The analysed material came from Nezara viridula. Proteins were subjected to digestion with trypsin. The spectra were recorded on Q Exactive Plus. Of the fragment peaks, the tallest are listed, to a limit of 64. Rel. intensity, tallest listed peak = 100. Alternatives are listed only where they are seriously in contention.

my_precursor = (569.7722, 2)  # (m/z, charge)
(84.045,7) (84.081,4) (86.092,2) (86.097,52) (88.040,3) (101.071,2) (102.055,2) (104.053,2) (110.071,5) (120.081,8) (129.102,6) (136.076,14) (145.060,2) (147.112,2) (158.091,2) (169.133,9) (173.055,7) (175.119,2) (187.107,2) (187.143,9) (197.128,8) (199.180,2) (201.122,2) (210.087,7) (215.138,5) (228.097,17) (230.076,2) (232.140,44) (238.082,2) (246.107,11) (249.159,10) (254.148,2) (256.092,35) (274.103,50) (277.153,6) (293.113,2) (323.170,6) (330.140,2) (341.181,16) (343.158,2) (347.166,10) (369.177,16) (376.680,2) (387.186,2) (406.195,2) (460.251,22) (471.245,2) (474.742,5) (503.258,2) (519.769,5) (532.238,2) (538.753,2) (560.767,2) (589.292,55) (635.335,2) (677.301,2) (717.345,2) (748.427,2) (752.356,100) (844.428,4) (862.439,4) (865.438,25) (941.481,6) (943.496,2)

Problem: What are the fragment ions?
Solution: 175.119 = y1 | 232.140 = y2 | 347.166 = y3 | 460.251 = y4 | 589.292 = y5 | 752.356 = y6 | 376.680 = y6(2+) | 865.438 = y7 | 173.055 = b2 | 274.103 = b3 | 387.186 = b4 | 158.091 = y1-NH3 | 330.140 = y3-NH3 | 474.742 = y8-H2O(2+) | 256.092 = b3-H2O | 369.177 = b4-H2O | 532.238 = b5-H2O | 88.040 = a1 | 145.060 = a2 | 246.107 = a3 | 560.767 = parent-H2O(2+) | 187.143 = internal-TL-CO | 197.128 = internal-TL-H2O | 215.138 = internal-TL | 249.159 = internal-LY-CO | 277.153 = internal-LY | 293.113 = internal-YE | 406.195 = internal-LYE | 84.045 = immonium E-H2O | 86.097 = immonium L/I | 102.055 = immonium E | 136.076 = immonium Y

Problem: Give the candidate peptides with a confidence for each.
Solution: DGTLYELDGR (prob. 99%)

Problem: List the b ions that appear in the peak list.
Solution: b2, b3 and b4.

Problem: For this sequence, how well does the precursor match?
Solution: Using the theoretical m/z of 569.7724, one obtains an error of -0.3 ppm.